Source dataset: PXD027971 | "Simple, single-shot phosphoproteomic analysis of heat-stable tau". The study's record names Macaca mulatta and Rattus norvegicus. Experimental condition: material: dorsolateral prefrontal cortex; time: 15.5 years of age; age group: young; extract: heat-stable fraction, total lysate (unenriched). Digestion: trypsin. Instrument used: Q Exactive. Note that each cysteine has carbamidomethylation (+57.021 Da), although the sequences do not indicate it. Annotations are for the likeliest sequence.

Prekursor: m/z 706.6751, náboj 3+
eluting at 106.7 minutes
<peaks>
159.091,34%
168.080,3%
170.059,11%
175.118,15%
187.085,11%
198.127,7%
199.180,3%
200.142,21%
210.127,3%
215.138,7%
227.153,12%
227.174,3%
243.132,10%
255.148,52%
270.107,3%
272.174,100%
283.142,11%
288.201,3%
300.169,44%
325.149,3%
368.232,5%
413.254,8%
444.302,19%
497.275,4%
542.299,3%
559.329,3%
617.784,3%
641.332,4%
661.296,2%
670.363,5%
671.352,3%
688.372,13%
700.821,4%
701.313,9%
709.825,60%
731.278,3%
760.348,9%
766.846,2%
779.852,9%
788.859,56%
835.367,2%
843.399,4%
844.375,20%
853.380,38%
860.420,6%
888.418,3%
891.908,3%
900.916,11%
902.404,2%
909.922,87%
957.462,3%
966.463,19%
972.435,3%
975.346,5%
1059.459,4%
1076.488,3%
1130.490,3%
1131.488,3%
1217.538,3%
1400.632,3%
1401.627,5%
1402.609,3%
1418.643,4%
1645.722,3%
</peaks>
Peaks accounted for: y1 +R (175.118); y3 +LR (444.302); y4 +D (559.329); y5 +E (688.372); y7 +GD (860.420); y9 +SE (1076.488); y11^2 +SA (617.784); y12^2 +S (661.296); y13 +P (1418.643); y13^2 (709.825); y14^2 +T (760.348); y15^2 +G (788.859); y16^2 +E (853.380); y17^2 +L (909.922); y18^2 +L (966.463); b2 +WL (300.169); b3 +L (413.254); b4 +E (542.299); y5-18 (670.363); y7-17 (843.399); y9-17 (1059.459); y10-17 (1130.490); y11-17 (1217.538); y13-18 (1400.632); y13-17 (1401.627); y13-18^2 (700.821); y13-17^2 (701.313); y15-18^2 (779.852); y16-18^2 (844.375); y17-18^2 (900.916); y18-18^2 (957.462); a2 (272.174); internal LL-28 (199.180); internal LE-28 (215.138); internal LL (227.174); internal LE (243.132); imm W (159.091); y10-17 isotope (1131.488)
Plausible peptides:
* WLLEGTPSSASEGDEDLRR | 0.99
Modifications: none | Formula: C89H140N26O34 | Theoretical neutral mass: 2117.0025 Da | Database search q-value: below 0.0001 | Observed mass: 2117.003 Da | Stretches of unproven order: S9-A10, S11-E12, G13-D14, L17-R18